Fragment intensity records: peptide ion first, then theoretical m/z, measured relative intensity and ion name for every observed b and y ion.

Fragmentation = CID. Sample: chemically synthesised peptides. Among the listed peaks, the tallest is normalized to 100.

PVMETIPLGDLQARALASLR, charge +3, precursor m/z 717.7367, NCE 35
<pre>
280.182,0.4 [y5^2]
288.203,0.2 [y2]
328.169,2.2 [b3]
375.235,0.5 [y3]
429.269,1.2 [y8^2]
446.272,0.6 [y4]
457.212,6.4 [b4]
493.299,0.6 [y9^2]
549.841,6.3 [y10^2]
558.259,4.6 [b5]
559.356,2.4 [y5]
607.354,1.3 [y11^2]
630.393,1.4 [y6]
635.865,3.1 [y12^2]
671.343,9.9 [b6]
692.407,3.4 [y13^2]
740.933,100.0 [y14^2]
761.408,0.3 [b14^2]
768.396,1.0 [b7]
786.494,1.2 [y7]
796.927,0.7 [b15^2]
797.475,13.6 [y15^2]
847.999,24.1 [y16^2]
853.469,1.1 [b16^2]
857.532,0.5 [y8]
881.480,1.4 [b8]
912.521,17.5 [y17^2]
932.503,1.1 [b18^2]
938.502,1.0 [b9]
978.041,54.9 [y18^2]
985.590,0.4 [y9]
1027.575,5.1 [y19^2]
1053.529,1.9 [b10]
1098.674,0.5 [y10]
1166.613,0.1 [b11]
1213.701,0.1 [y11]
1294.671,0.1 [b12]
1365.708,0.1 [b13]
1383.807,0.1 [y13]
1593.943,0.1 [y15]
</pre>

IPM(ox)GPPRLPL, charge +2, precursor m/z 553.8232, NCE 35
<pre>
211.144,1.7 [b2]
229.155,5.9 [y2]
298.200,0.1 [y5^2]
342.239,1.2 [y3]
346.726,3.0 [y6^2]
358.180,0.6 [b3]
375.237,0.4 [y7^2]
383.207,2.4 [b7^2]
415.201,3.0 [b4]
448.755,8.3 [y8^2]
488.276,6.5 [b9^2]
497.281,100.0 [y9^2]
512.254,1.2 [b5]
595.393,2.1 [y5]
609.307,0.2 [b6]
692.445,8.8 [y6]
749.467,13.2 [y7]
765.408,1.9 [b7]
878.492,4.8 [b8]
896.502,7.1 [y8]
975.544,0.6 [b9]
993.555,0.8 [y9]
</pre>

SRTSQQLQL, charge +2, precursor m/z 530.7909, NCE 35
<pre>
244.140,3.0 [b2]
260.160,8.3 [y2]
280.643,0.1 [b5^2]
344.672,1.6 [b6^2]
345.188,1.6 [b3]
373.245,4.1 [y3]
401.214,19.6 [b7^2]
432.220,1.0 [b4]
465.244,100.0 [b8^2]
487.275,0.2 [y8^2]
501.303,4.4 [y4]
560.279,7.6 [b5]
629.362,0.7 [y5]
688.337,10.3 [b6]
716.394,0.3 [y6]
801.421,26.5 [b7]
817.441,3.3 [y7]
929.480,3.1 [b8]
</pre>

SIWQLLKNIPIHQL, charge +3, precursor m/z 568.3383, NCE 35
<pre>
199.113,0.5 [y3^2]
201.123,4.9 [b2]
260.160,1.5 [y2]
304.182,9.5 [y5^2]
360.724,0.7 [y6^2]
387.203,0.4 [b3]
397.219,2.3 [y3]
435.266,1.9 [b7^2]
481.793,1.9 [y8^2]
492.287,22.6 [b8^2]
510.303,4.5 [y4]
515.261,1.3 [b4]
538.335,2.3 [y9^2]
548.829,22.0 [b9^2]
594.877,0.9 [y10^2]
597.356,2.4 [b10^2]
607.356,100.0 [y5]
628.345,0.7 [b5]
658.906,0.8 [y11^2]
720.440,1.0 [y6]
722.427,1.1 [b12^2]
741.429,2.5 [b6]
751.946,12.6 [y12^2]
786.456,4.4 [b13^2]
834.483,2.8 [y7]
869.524,2.7 [b7]
983.567,19.5 [b8]
1096.651,3.1 [b9]
</pre>

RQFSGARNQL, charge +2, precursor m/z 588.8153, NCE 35
<pre>
260.160,5.1 [y2]
285.167,25.9 [b2]
301.174,0.2 [y5^2]
324.167,2.1 [b6^2]
373.201,3.2 [y7^2]
374.203,9.1 [y3]
402.217,87.9 [b7^2]
432.235,33.2 [b3]
446.735,3.5 [y8^2]
459.239,91.8 [b8^2]
510.765,13.4 [y9^2]
519.267,37.4 [b4]
530.305,12.0 [y4]
576.289,26.1 [b5]
601.342,5.2 [y5]
647.326,68.4 [b6]
658.363,25.2 [y6]
745.395,38.3 [y7]
803.427,18.0 [b7]
892.464,79.3 [y8]
917.470,2.9 [b8]
1020.522,100.0 [y9]
</pre>

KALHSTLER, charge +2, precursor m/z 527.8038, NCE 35
<pre>
175.119,9.9 [y1]
200.139,2.2 [b2]
269.161,1.0 [b5^2]
303.166,2.5 [y5^2]
304.162,3.4 [y2]
313.223,3.6 [b3]
371.696,10.5 [y6^2]
376.227,1.5 [b7^2]
417.246,4.5 [y3]
428.238,9.2 [y7^2]
440.748,2.5 [b8^2]
450.282,11.0 [b4]
463.756,24.8 [y8^2]
518.293,100.0 [y4]
605.325,23.6 [y5]
638.362,1.8 [b6]
742.384,23.8 [y6]
751.446,2.0 [b7]
855.468,8.7 [y7]
880.489,8.5 [b8]
926.505,18.1 [y8]
</pre>

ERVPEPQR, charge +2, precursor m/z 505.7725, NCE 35
<pre>
175.119,24.6 [y1]
265.140,0.7 [y4^2]
286.151,12.5 [b2]
303.178,7.2 [y2]
306.161,1.2 [b5^2]
313.666,6.9 [y5^2]
354.687,10.6 [b6^2]
363.201,12.4 [y6^2]
385.219,12.1 [b3]
400.230,59.3 [y3]
418.717,9.3 [b7^2]
441.251,100.0 [y7^2]
482.272,45.3 [b4]
529.273,4.6 [y4]
611.315,53.8 [b5]
626.326,33.2 [y5]
708.367,5.3 [b6]
725.394,15.4 [y6]
836.426,15.9 [b7]
881.495,6.5 [y7]
</pre>

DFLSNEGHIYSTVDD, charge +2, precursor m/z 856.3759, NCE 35
<pre>
249.072,4.2 [y2]
263.103,3.7 [b2]
348.140,12.1 [y3]
376.187,5.0 [b3]
449.188,6.9 [y4]
463.219,3.0 [b4]
475.217,0.3 [y8^2]
507.238,0.5 [b9^2]
536.220,25.7 [y5]
568.249,0.3 [y10^2]
577.262,1.5 [b5]
588.770,15.8 [b10^2]
625.270,0.6 [y11^2]
632.286,2.6 [b11^2]
668.786,4.0 [y12^2]
682.810,20.4 [b12^2]
699.283,10.9 [y6]
706.304,8.4 [b6]
725.328,14.3 [y13^2]
732.344,53.8 [b13^2]
763.326,3.2 [b7]
789.857,65.1 [b14^2]
798.862,2.4 [y14^2]
812.367,5.1 [y7]
900.385,6.9 [b8]
949.426,1.8 [y8]
1006.448,12.5 [y9]
1013.469,26.6 [b9]
1135.490,5.9 [y10]
1176.532,100.0 [b10]
1249.533,8.3 [y11]
1263.564,27.6 [b11]
1336.565,12.3 [y12]
1364.612,30.6 [b12]
1449.649,1.2 [y13]
1463.680,24.3 [b13]
1578.707,0.1 [b14]
</pre>

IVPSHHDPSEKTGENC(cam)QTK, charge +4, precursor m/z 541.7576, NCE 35
<pre>
188.613,0.2 [y3^2]
213.160,54.3 [b2]
248.160,0.8 [y2]
262.801,0.1 [b7^3]
310.213,1.1 [b3]
324.163,1.0 [b9^3]
336.185,0.5 [b6^2]
355.838,1.4 [y9^3]
367.177,0.8 [b10^3]
390.171,1.1 [y6^2]
393.698,12.0 [b7^2]
397.245,3.9 [b4]
398.852,0.8 [y10^3]
418.682,0.6 [y7^2]
442.225,4.9 [b8^2]
443.558,1.7 [b12^3]
460.214,21.7 [y12^3]
462.565,3.6 [b13^3]
469.206,4.2 [y8^2]
485.741,4.9 [b9^2]
533.253,87.7 [y9^2]
536.250,7.8 [y4]
544.242,0.4 [y14^3]
550.262,0.1 [b10^2]
589.929,10.8 [y15^3]
596.937,2.3 [b16^3]
614.309,1.6 [b11^2]
618.939,7.2 [y16^3]
639.623,11.1 [b17^3]
664.833,4.1 [b12^2]
671.362,5.8 [b6]
673.306,9.8 [b18^3]
689.817,100.0 [y12^2]
693.344,3.9 [b13^2]
757.865,0.1 [b14^2]
779.335,1.8 [y6]
786.389,3.9 [b7]
836.357,2.1 [y7]
883.442,0.3 [b8]
884.389,1.9 [y15^2]
894.902,0.6 [b16^2]
937.404,1.9 [y8]
976.432,0.3 [y17^2]
1099.517,0.6 [b10]
1194.542,0.2 [y10]
1227.612,0.3 [b11]
</pre>